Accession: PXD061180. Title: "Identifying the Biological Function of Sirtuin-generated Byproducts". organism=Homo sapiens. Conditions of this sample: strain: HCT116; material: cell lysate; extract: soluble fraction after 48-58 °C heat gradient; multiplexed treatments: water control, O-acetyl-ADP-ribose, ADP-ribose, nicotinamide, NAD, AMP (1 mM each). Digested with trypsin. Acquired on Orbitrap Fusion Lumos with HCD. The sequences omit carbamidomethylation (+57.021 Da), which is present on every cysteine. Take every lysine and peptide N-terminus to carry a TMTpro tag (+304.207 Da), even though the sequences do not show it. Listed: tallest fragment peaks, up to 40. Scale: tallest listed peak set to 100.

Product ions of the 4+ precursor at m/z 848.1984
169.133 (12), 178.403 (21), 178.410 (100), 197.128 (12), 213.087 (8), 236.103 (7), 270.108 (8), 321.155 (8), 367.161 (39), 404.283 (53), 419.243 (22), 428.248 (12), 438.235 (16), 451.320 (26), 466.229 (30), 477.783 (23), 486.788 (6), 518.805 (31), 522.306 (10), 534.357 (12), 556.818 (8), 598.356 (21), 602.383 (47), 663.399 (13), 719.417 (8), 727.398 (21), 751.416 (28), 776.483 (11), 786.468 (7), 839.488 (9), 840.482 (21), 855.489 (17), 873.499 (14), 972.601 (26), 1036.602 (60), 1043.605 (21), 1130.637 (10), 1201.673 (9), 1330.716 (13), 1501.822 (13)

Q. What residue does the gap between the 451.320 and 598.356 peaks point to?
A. That is a gap of 147.036, so it matches methionine (M) with oxidation (residue mass 147.035).

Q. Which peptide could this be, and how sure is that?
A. VPTPSSVASAETNSQQPGPDVPVLEM[Oxidation]K, probability 0.99

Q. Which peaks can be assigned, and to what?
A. 169.133: internal-VP-CO, 197.128: internal-VP, 213.087: internal-PD, 270.108: internal-GPD, 367.161: internal-PGPD, 404.283: b1, 451.320: y1, 466.229: internal-PGPDV, 518.805: y6++, 534.357: y2-CH4SO, 598.356: y2, 602.383: b3, 663.399: y3-CH4SO, 719.417: y11-CH4SO++, 727.398: y3, 751.416: y11++, 776.483: y4-CH4SO, 786.468: b5, 840.482: y4, 855.489: b6-H2O, 873.499: b6, 972.601: y6-CH4SO, 1036.602: y6, 1043.605: b8, 1130.637: b9, 1201.673: b10, 1330.716: b11, 1501.822: y11

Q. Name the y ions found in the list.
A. y1, y2, y3, y4, y6 and y11.

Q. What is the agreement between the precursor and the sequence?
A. The m/z should be 848.1993 in theory, so the error is -1.1 ppm.